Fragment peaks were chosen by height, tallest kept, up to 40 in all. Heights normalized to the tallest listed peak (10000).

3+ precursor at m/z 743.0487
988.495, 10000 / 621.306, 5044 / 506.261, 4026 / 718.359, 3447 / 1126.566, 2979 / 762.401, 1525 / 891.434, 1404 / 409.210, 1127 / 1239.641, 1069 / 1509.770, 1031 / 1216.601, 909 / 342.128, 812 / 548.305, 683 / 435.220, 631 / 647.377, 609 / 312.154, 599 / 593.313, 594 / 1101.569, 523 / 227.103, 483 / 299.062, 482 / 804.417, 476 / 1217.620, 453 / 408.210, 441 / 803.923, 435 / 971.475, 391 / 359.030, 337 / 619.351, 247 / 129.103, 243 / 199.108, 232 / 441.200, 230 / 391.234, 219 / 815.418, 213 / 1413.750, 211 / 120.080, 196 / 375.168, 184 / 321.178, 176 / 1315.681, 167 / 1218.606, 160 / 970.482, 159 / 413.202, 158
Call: KMDFVPPPVDLPEDVLNSSK (confident)
Error: +0.0 ppm
Explained intensity: 94%
From protein: Ribonuclease P protein subunit p30 (LOC113500773, A0A7E5WBA4)
Species: Trichoplusia ni
Precursor neutral mass: 2226.124 Da
Fragment assignments:
988.495 → y9
621.306 → b5
506.261 → b9++
718.359 → b6
1126.566 → b10
762.401 → y7
891.434 → y8
409.210 → int PPVD
1239.641 → b11
1509.770 → y14
1216.601 → y11
342.128 → int PED
548.305 → y5
435.220 → y4
647.377 → y6
312.154 → int PVD
593.313 → a5
1101.569 → y10
227.103 → int PE
408.210 → b7++
803.923 → y15++
971.475 → y9-NH3
129.103 → y1-H2O
199.108 → int PE-CO
441.200 → int PEDV
391.234 → int VPPP
815.418 → b7
120.080 → immonium F
375.168 → b3
321.178 → y3
1315.681 → y12
970.482 → y9-H2O

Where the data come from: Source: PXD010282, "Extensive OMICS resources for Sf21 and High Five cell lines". Species listed for the study: Spodoptera frugiperda and Trichoplusia ni. The sample: strain: High Five; material: cells; extract: tryptic peptides, high pH reversed-phase prefractionated; method: MaxQuant Andromeda peak list, HCD FTMS. The peptides come from proteins digested with trypsin. Multiply charged fragments may be listed at their singly charged m/z, since the data were charge-deconvoluted.